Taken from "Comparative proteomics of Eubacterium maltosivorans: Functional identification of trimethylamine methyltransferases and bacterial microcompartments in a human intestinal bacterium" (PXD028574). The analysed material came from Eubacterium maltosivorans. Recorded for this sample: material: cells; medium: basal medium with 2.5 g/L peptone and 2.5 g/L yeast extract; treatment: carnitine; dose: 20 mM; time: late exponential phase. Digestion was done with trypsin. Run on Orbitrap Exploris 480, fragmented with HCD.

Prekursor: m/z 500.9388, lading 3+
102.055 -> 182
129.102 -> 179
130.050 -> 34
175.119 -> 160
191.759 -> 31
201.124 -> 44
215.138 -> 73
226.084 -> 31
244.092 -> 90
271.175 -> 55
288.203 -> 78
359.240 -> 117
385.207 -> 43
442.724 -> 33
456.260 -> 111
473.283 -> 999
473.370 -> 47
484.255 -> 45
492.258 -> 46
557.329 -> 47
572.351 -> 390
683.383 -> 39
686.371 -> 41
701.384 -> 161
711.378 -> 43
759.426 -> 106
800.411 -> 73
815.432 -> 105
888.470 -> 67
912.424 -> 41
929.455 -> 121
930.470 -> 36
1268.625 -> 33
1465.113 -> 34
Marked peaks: Imm-E (102.06), y1+ (175.12), internal LT (215.14), internal EN-H2O (226.08), internal EN (244.09), y2-NH3+ (271.18), y2+ (288.20), y3+ (359.24), y4-NH3+ (456.26), y4+ (473.28), b5+ (557.33), y5+ (572.35), y6-H2O+ (683.38), b6+ (686.37), b7+ (800.41), y7+ (815.43), b8-NH3+ (912.42), b8+ (929.46)
Interpretation: VKDLTENEVNALR (prob. 90%) / KVDLTENEVNALR (prob. 5%)
These differ by one swap of neighbours.
Mods: none
Backbone bonds with an ion: 8 of 12
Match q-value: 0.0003
Source protein: Small ribosomal subunit protein uS13 (rpsM, A0A4P9C8H4)
Protein's organism: Eubacterium maltosivorans
Neutral mass: 1499.795 Da
Residues the ladder does not order: V1-T5